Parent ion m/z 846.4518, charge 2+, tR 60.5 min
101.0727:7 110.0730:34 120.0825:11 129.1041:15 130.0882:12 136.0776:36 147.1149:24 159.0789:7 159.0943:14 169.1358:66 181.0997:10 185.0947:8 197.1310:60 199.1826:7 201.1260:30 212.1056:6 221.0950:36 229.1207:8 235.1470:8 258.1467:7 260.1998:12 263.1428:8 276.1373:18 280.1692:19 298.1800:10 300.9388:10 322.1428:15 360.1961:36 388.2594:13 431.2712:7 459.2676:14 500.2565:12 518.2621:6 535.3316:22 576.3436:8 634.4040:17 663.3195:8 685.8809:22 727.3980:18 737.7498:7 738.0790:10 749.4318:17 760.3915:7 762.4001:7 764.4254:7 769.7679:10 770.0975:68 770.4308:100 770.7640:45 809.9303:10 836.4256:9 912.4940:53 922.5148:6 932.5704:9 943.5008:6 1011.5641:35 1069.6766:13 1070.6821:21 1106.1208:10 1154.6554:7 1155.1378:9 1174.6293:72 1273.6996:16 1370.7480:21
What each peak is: 147.1149 y1 +K, 260.1998 y2 +I, 388.2594 y3 +Q, 535.3316 y4 +F, 634.4040 y5 +V, 749.4318 y6 +D, 912.4940 y7 +Y, 1011.5641 y8 +V, 1174.6293 y9 +Y, 1273.6996 y10 +V, 1370.7480 y11 +P, 685.8809 y11²⁺, 221.0950 b2 +YG, 322.1428 b3 +T, 518.2621 b5 +PV, 129.1041 y1-H2O, 130.0882 y1-NH3, 727.3980 y12-H2O²⁺, 500.2565 b5-H2O, 663.3195 b6-H2O, 762.4001 b7-H2O, 280.1692 int. TPV-H2O, 298.1800 int. TPV, 360.1961 int. PVY, 459.2676 int. PVYV, 101.0727 imm Q, 120.0825 imm F, 136.0776 imm Y
Matches:
1. YGTPVYVYDVFQIK	99%
PTMs: none
Calculated monoisotopic mass: 1690.8607 Da
Share of listed intensity explained: 47%
Backbone bonds with an ion: 12 of 13
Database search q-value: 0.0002
Protein match: Diaminopimelate decarboxylase (lysA, A0AAW9KA19)
Protein positions: 32-45
Order taken from the database: Y1-G2

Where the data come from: Sample details: material: bacterial cells; medium: meat simulation medium; time: exponential growth phase. The sample was digested using trypsin. Acquisition: HCD on Q Exactive HF-X.